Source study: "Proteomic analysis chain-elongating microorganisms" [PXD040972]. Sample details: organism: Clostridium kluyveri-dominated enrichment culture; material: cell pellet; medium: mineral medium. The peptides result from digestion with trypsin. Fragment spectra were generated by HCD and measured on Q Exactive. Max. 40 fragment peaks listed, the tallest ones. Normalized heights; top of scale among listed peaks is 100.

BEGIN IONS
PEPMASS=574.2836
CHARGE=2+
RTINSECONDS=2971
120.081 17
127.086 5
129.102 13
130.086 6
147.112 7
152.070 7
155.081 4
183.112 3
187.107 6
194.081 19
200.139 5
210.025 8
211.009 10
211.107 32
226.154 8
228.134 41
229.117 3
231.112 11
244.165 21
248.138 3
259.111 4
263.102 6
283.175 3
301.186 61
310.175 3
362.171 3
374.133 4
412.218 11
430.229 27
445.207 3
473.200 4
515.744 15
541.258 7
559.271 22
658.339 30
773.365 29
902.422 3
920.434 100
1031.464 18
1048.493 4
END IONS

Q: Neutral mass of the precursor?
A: 1146.553 Da, which is the difference m/z − 1.00728 multiplied by 2.

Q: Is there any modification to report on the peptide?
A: None to report.

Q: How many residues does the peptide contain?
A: 10 residues.

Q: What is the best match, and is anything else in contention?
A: {"VQFDVEEGPK": "99%"}

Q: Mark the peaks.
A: {"120.08": "Imm-F", "127.09": "int. GP-CO", "129.10": "y1-H2O+", "130.09": "y1-NH3+", "147.11": "y1+", "155.08": "int. GP", "200.14": "a2+", "211.11": "b2-NH3+", "226.15": "y2-H2O+", "228.13": "b2+", "229.12": "int. VE", "244.17": "y2+", "263.10": "int. FD", "283.18": "y3-H2O+", "301.19": "y3+", "362.17": "int. FDV", "412.22": "y4-H2O+", "430.23": "y4+", "473.20": "b4-NH3+", "515.74": "y9-H2O++", "541.26": "y5-H2O+", "559.27": "y5+", "658.34": "y6+", "773.37": "y7+", "902.42": "y8-H2O+", "920.43": "y8+", "1031.46": "y9-NH3+", "1048.49": "y9+"}

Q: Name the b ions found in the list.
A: b2.

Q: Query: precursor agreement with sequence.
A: That is an error of -2.7 ppm, since the calculated m/z is 574.2851.

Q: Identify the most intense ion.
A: At m/z 920.434 the ion is y8+, which denotes the last 8 residues (FDVEEGPK), charge 1+.

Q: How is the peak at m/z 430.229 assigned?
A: Peak m/z 430.229 -> y4+: the last 4 residues (EGPK), charge 1+.